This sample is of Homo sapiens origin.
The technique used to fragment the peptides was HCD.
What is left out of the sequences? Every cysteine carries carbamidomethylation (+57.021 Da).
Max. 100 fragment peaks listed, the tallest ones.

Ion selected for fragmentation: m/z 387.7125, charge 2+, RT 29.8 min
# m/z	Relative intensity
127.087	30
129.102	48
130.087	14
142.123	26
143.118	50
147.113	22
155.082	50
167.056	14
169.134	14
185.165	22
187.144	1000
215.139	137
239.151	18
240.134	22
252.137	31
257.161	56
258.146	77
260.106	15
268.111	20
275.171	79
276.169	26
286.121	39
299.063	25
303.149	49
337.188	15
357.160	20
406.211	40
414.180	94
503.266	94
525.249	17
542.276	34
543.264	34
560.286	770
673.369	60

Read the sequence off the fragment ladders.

The precursor, m/z 387.7125 with charge state 2+, has neutral mass 773.410 Da.

Start at 19.018 (water plus a proton) and follow the y series from the C-terminus:
y1 147.113: +128.095 = K
y2 275.171: +128.058 = Q
y3 406.211: +131.040 = M
y4 503.266: +97.055 = P
y5 560.286: +57.020 = G
y6 673.369: +113.083 = L/I
Taking the last y ion from MH+ leaves 101.05 = T

The matching sequence is TLGPMQK, which has a calculated mass of 773.411 Da. The masses do not tell L from I, so that choice is not read from the ladders.

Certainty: 99%
Labelled peaks: 187.144 -> a2, 560.286 -> y5, 215.139 -> b2, 414.180 -> int. GPMQ, 503.266 -> y4, 275.171 -> y2, 258.146 -> y2-NH3, 673.369 -> y6, 257.161 -> y2-H2O, 155.082 -> int. GP, 129.102 -> y1-H2O, 406.211 -> y3, 286.121 -> int. GPM, 543.264 -> y5-NH3, 252.137 -> y4 2+, 127.087 -> int. GP-CO, 147.113 -> y1, 357.160 -> int. PMQ, 337.188 -> y6 2+, 260.106 -> int. MQ, 130.087 -> y1-NH3